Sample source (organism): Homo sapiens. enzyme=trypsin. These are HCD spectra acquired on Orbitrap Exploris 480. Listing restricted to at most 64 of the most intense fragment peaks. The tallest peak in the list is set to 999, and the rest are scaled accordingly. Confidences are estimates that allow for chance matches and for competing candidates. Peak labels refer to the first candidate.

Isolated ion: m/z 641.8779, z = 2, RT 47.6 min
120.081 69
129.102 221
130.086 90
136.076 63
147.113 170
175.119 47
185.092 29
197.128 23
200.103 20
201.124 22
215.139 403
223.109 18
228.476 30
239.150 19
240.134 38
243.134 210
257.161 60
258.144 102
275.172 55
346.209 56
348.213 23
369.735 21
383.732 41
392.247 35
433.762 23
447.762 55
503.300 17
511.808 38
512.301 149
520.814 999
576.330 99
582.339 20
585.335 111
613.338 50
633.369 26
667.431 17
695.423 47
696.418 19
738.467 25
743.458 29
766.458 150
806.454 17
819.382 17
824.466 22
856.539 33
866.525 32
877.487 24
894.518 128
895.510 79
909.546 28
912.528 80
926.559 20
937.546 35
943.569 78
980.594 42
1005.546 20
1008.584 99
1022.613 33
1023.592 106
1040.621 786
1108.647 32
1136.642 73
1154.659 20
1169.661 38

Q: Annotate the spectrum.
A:
520.81 y9++
1040.62 y9+
215.14 a2+
129.10 y1-H2O+
243.13 b2+
147.11 y1+
512.30 y9-NH3++
585.34 y10++
1023.59 y9-NH3+
258.14 y2-NH3+
1008.58 b9+
576.33 y10-H2O++
130.09 y1-NH3+
943.57 y8+
1136.64 b10+
257.16 y2-H2O+
346.21 y3+
275.17 y2+
695.42 internal-PSLRQL
980.59 a9+
1169.66 y10+
511.81 y9-H2O++
937.55 b8+
856.54 y7+
1022.61 y9-H2O+
1108.65 a10+
743.46 y6+
185.09 internal-PS
633.37 parent-NH3++
824.47 b7+
201.12 internal-SL
200.10 internal-AQ
582.34 internal-PSLRQ
806.45 b7-H2O+

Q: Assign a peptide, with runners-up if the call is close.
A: IEPSLRQLAQK
Confidence in the match: near certain
Lower-ranked matches: n/a

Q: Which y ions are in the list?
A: y1, y2, y3, y6, y7, y8, y9 and y10.